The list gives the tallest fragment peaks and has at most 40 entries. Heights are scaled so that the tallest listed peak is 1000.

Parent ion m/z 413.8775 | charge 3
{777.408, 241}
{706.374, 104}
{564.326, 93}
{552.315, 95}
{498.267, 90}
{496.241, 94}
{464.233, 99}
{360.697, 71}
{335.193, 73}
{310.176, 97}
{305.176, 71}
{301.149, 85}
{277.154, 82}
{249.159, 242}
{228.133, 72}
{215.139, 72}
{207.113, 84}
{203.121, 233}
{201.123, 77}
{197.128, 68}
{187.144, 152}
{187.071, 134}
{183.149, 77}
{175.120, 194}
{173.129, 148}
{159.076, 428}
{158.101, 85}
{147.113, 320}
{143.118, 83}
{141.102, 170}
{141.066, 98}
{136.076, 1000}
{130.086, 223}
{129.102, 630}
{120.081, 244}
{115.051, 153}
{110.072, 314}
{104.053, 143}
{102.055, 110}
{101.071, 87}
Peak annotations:
147.113	y(1) +K
335.193	y(3) +ST
464.233	y(4) +E
706.374	y(5) +K(gg)
777.408	y(6) +A
187.071	b(2) +DA
129.102	y(1)-H2O
130.086	y(1)-NH3
159.076	a(2)
102.055	E immonium
136.076	Y immonium
What it could be:
1. DAYLAK(gg)ESTK (99%)
Mods: a diglycine remnant of ubiquitin on K6
Molecular formula: C53H86N14O20
Error: -2.9 ppm
Intensity explained: 48%
Bonds covered: 6 of 9
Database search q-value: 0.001
Residues the ladder does not order: D1-A2, Y3-L4, S8-T9

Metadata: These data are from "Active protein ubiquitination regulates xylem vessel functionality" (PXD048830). The sample under study is from Arabidopsis thaliana. Recorded for this sample: material: seedling; treatment: dexamethasone (DEX); dose: 10 uM; time: 6 h; medium: Murashige and Skoog medium; extract: ubiquitin remnant (K-ε-GG) peptide immunoprecipitation. Protease used: trypsin. Mass spectrometer: Q Exactive Plus. Fragmentation method: HCD.